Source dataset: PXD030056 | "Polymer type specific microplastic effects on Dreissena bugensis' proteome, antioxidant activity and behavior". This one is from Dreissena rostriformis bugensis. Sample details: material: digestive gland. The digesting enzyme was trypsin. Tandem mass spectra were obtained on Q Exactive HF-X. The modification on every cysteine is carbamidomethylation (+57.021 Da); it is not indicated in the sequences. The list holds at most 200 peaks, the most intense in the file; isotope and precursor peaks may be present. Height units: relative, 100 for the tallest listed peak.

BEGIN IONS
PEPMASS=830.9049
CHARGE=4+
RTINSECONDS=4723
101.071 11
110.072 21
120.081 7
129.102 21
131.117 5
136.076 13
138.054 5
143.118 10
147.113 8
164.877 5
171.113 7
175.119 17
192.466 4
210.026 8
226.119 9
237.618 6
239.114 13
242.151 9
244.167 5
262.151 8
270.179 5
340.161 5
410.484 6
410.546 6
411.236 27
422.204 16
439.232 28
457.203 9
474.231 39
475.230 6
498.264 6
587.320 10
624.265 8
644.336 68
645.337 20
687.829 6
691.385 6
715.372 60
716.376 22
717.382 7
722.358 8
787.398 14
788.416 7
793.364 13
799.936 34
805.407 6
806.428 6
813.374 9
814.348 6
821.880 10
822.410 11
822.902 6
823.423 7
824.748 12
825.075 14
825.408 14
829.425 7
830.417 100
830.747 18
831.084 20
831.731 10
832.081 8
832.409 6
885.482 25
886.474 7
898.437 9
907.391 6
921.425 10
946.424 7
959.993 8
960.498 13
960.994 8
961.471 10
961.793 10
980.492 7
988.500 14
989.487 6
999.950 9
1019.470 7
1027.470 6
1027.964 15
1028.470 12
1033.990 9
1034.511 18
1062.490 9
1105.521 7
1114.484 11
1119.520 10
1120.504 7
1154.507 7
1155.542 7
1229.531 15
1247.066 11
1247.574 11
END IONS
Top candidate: GPQGVPGESGPEGPDGPAGPRGEPGAQGLAGLP(+15.99)GER
Chance of being right: 40%
Other contenders: other (prob. 60%)
Precursor neutral mass: 3319.590 Da
Identified fragments:
ion	m/z
y1	175.119
y4	474.231
y4++	237.618
y5	587.320
y6	644.336
y7	715.372
y9	885.482
y21++	980.492
y31+++	961.471
b4	340.161
b5	439.232
b8	722.358
b28++	1247.066
y4-NH3	457.203
y10-H2O++	498.264
b5-NH3	422.204
b11-NH3	946.424
b14-NH3	1229.531
a5	411.236
GPA internal	226.119
GLA internal	242.151
Imm-Q	101.071
y4 isotope	475.230
y6 isotope	645.337
y7 isotope	716.376
y7 2nd isotope	717.382
b28++ isotope	1247.574